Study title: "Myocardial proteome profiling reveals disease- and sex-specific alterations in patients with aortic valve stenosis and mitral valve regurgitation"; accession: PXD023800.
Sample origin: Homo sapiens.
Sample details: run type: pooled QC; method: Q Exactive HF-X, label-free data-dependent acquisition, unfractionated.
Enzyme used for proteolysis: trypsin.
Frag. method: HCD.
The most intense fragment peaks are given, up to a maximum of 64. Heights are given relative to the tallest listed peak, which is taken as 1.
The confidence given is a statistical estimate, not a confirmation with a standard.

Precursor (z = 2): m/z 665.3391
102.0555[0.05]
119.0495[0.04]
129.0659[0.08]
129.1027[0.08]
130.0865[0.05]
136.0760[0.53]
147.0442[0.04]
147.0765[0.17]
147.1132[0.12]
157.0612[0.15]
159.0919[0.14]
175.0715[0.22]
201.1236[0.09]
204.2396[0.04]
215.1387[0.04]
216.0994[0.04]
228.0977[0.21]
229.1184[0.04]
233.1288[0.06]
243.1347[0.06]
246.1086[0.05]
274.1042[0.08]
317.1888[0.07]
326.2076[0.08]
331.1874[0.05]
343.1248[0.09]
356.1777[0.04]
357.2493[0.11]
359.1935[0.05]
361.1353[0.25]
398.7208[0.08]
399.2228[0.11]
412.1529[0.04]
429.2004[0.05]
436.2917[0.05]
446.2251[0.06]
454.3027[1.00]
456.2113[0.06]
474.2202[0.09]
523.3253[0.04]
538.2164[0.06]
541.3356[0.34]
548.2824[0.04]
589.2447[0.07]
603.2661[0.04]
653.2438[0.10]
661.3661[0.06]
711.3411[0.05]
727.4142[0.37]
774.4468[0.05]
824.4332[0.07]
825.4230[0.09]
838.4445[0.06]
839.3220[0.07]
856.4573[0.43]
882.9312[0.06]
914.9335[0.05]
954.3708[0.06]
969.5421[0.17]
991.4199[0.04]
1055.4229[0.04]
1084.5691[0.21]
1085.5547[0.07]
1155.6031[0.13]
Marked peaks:
102.0555	Imm-E
129.1027	y1-18
130.0865	y1-17
147.0765	a2
147.1132	y1
157.0612	b2-18
159.0919	Imm-W
175.0715	b2
201.1236	internal DL-28
215.1387	internal LE-28
228.0977	b3-18
229.1184	internal DL
243.1347	internal LE
246.1086	b3
274.1042	internal SAD
343.1248	b4-18
357.2493	y3
361.1353	b4
429.2004	internal ADLE
436.2917	y4-18
446.2251	a5
454.3027	y4
456.2113	b5-18
474.2202	b5
523.3253	y5-18
541.3356	y5
603.2661	b6
727.4142	y6
838.4445	y7-18
856.4573	y7
969.5421	y8
1084.5691	y9
1155.6031	y10
Sequence: SSADLEWSPPLK
Probability: 99%
Mods: none
Chemical formula: C60H92N14O20
Backbone bonds with an ion: 9 of 11
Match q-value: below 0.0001
Source protein: Titin (TTN, Q8WZ42)
Residues: 17362-17373
Protein's organism: Homo sapiens
Observed mass: 1328.664 Da
Order not shown by the fragments: P10-L11